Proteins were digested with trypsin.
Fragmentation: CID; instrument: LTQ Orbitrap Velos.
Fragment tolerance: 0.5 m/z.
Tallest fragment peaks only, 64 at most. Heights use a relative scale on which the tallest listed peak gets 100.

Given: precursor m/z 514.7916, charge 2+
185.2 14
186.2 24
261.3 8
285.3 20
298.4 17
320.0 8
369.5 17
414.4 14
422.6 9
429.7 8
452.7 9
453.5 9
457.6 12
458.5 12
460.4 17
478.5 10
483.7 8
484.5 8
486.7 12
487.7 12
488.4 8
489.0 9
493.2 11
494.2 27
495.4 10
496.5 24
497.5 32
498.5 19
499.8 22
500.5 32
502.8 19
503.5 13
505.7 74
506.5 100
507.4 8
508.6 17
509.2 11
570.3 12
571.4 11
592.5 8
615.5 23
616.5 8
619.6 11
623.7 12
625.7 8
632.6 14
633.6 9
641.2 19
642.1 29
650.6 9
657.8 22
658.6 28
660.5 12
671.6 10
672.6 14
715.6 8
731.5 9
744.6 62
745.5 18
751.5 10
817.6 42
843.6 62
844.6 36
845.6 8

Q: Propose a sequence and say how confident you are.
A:
1. GQVEVFALR[Label:13C(6)15N(4)], 0.99

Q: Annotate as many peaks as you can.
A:
185.2 y1
186.2 b2
285.3 b3
298.4 y2
369.5 y3
422.6 y7++
505.7 prec-H2O++
615.5 y5
616.5 y5 isotope
660.5 b6
731.5 b7
744.6 y6
745.5 y6 isotope
843.6 y7

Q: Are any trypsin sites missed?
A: None.

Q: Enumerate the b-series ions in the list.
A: b2, b3, b6 and b7.